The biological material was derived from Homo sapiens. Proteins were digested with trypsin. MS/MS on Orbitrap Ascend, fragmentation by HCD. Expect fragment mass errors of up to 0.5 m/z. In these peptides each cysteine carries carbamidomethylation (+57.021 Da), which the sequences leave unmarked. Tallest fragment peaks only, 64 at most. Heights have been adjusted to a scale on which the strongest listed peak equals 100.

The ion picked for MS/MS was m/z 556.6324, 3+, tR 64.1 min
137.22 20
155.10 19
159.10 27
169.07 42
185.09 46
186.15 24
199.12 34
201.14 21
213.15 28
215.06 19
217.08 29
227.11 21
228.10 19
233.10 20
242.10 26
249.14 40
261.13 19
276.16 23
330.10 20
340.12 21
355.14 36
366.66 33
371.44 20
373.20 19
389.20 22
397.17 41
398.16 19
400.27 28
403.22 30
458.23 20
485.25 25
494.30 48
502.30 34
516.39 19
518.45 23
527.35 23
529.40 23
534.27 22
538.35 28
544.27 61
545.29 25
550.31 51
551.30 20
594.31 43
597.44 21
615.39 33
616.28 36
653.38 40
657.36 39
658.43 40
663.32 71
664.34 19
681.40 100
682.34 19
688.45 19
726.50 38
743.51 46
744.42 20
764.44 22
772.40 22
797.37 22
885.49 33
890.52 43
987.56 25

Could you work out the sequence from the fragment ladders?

For precursor m/z 556.6324 and charge 3+: neutral mass 1666.875 Da.

The y series is read from the C-terminus and starts from water plus a proton (19.018):
y(n) 155.10: +136.08 = an open gap
y(n) 242.10: +87.00 = S
y(n) 355.14: +113.04 = L/I
y(n) 502.30: +147.16 = F
y(n) 615.39: +113.09 = L/I
y(n) 743.51: +128.12 = K/Q
y(n) 890.52: +147.01 = F
y(n) 987.56: +97.04 = P
Subtract the last y ion from the whole peptide (MH+): 680.32 = an open gap

b series, read from the N-terminus, beginning at a proton (1.007):
b(n) 594.31: +593.30 = an open gap
b(n) 681.40: +87.09 = S

These singly charged ions give only part of the sequence: [gap 593.30]SPF(K/Q)LFLS[gap 136.08]. Each L may be isoleucine.

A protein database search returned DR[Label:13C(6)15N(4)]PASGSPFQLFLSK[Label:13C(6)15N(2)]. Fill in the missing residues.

593.30 = DR[Label:13C(6)15N(4)]PASG (calculated 593.280)
136.08 = K[Label:13C(6)15N(2)] (calculated 136.109)
Total: 1666.880 Da calculated, 1666.875 Da from the precursor.

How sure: 99%
Matched peaks: y1 = 155.10, y2 = 242.10, y3 = 355.14, y4 = 502.30, y5 = 615.39, y6 = 743.51, y7 = 890.52, y8 = 987.56, y8(2+) = 494.30, b6 = 594.31, b7 = 681.40, b10(2+) = 527.35, b12(2+) = 657.36, y4-NH3 or y8-H2O(2+) = 485.25, b10-H2O(2+) or y14(3+) = 518.45, b7+i = 682.34, y6+i = 744.42